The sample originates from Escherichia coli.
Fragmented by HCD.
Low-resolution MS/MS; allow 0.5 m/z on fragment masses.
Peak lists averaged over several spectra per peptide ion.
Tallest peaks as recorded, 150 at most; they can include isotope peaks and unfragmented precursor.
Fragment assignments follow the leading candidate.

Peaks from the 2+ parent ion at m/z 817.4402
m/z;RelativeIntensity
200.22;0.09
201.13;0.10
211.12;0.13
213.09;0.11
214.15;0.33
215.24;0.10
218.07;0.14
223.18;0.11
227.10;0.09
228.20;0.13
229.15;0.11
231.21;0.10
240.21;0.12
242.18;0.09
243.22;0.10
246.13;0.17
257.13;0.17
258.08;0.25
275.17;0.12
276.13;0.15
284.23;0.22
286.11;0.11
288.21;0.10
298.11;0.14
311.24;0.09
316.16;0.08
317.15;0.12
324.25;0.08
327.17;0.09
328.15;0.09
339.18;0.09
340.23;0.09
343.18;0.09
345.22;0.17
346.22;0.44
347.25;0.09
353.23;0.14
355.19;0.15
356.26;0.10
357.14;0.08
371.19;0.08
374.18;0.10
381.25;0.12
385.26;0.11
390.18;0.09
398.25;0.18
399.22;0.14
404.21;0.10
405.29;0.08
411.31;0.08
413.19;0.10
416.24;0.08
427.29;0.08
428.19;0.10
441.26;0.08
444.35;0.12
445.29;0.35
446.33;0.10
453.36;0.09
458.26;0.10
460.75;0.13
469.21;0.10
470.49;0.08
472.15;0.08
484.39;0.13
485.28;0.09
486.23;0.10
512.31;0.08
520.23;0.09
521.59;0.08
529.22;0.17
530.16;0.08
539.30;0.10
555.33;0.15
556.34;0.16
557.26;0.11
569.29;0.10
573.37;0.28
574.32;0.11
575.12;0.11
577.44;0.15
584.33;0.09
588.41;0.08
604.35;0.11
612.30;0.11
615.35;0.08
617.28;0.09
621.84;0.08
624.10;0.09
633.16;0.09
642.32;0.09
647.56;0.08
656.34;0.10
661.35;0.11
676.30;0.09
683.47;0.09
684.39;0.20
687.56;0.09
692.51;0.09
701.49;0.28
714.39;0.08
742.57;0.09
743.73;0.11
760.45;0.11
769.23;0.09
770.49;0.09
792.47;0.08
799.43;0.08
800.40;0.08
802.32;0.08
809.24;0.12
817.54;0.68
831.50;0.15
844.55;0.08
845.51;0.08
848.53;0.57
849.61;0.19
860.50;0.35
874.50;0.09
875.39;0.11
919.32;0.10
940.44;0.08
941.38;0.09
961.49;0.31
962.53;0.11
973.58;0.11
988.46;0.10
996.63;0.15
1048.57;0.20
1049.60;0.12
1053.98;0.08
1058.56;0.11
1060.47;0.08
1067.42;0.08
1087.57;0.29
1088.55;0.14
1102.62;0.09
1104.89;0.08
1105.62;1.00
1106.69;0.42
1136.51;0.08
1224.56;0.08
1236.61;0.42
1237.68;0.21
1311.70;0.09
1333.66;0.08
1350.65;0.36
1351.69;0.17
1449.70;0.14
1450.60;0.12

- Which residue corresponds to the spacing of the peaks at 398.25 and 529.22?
  That is a gap of 130.97, so it matches methionine (M) (residue mass 131.04).

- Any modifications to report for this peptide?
  Modifications to report: none.

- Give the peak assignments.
  257.13 (y2-H2O), 275.17 (y2), 284.23 (b3), 346.22 (y3), 381.25 (b4-NH3), 398.25 (b4), 427.29 (y4-H2O), 445.29 (y4), 446.33 (y4 isotope), 512.31 (b5-NH3), 529.22 (b5), 555.33 (y5-H2O), 556.34 (y5-NH3), 569.29 (b6-NH3), 573.37 (y5), 574.32 (y5 isotope), 656.34 (b7-NH3), 684.39 (y6-NH3), 701.49 (y6), 848.53 (y7), 849.61 (y7 isotope), 961.49 (y8), 962.53 (y8 isotope), 1048.57 (y9), 1049.60 (y9 isotope), 1087.57 (y10-H2O), 1105.62 (y10), 1106.69 (y10 isotope), 1236.61 (y11), 1237.68 (y11 isotope), 1333.66 (y12-NH3), 1350.65 (y12), 1351.69 (y12 isotope), 1449.70 (y13), 1450.60 (y13 isotope)

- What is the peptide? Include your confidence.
  1. AIVNMGSLFQQVAQK	secure, 99%

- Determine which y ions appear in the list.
  y2, y3, y4, y5, y6, y7, y8, y9, y10, y11, y12 and y13.

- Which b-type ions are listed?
  b3, b4 and b5.

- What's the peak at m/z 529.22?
  The ion at m/z 529.22 is b5, corresponding to the first 5 residues (AIVNM), charge 1+.

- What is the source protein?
  Chaperone protein Skp (skp, P0AEU7), residues 25 to 39.